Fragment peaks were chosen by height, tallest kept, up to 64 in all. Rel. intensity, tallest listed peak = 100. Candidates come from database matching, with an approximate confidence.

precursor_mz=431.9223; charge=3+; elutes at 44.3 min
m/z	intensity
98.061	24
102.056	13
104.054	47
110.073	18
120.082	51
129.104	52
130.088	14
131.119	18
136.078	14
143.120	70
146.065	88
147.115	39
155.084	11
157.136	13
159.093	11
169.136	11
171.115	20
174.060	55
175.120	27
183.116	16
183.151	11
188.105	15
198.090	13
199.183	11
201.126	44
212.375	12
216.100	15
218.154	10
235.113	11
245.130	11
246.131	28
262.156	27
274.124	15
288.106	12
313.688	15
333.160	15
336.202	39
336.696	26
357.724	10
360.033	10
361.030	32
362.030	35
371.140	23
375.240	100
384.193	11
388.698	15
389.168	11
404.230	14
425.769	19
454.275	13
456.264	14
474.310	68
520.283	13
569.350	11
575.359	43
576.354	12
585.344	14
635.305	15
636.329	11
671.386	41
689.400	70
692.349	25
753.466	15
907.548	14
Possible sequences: {"LC(cam)LGPALIHTAK": "99%"}
Mods: carbamidomethylation on C2; Precursor error: +13.6 ppm; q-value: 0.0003; Protein's organism: Homo sapiens; Neutral mass: 1292.745 Da; Cleavage: one end was not made by the enzyme; Stretches of unproven order: L1-C2, A6-L7, H9-T10
Fragment annotation:
98.061	24	?
102.056	13	?
104.054	47	?
110.073	18	immonium H
120.082	51	?
129.104	52	y(1)-H2O
130.088	14	y(1)-NH3
131.119	18	?
136.078	14	?
143.120	70	?
146.065	88	?
147.115	39	y(1)
155.084	11	?
157.136	13	?
159.093	11	?
169.136	11	?
171.115	20	?
174.060	55	?
175.120	27	?
183.116	16	?
183.151	11	?
188.105	15	?
198.090	13	?
199.183	11	?
201.126	44	y(2)-NH3
212.375	12	?
216.100	15	?
218.154	10	y(2)
235.113	11	?
245.130	11	?
246.131	28	a(2)
262.156	27	?
274.124	15	b(2)
288.106	12	?
313.688	15	?
333.160	15	?
336.202	39	?
336.696	26	?
357.724	10	?
360.033	10	?
361.030	32	?
362.030	35	?
371.140	23	?
375.240	100	?
384.193	11	?
388.698	15	?
389.168	11	?
404.230	14	?
425.769	19	y(8)(2+)
454.275	13	y(9)(2+)
456.264	14	y(4)
474.310	68	?
520.283	13	?
569.350	11	y(5)
575.359	43	?
576.354	12	?
585.344	14	?
635.305	15	?
636.329	11	?
671.386	41	?
689.400	70	?
692.349	25	?
753.466	15	y(7)
907.548	14	y(9)

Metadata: Origin (species): Homo sapiens. Recorded for this sample: strain: HK-2; material: cells. The peptides come from proteins digested with trypsin. The peptide ions were fragmented by HCD; the mass spectrometer was Q Exactive.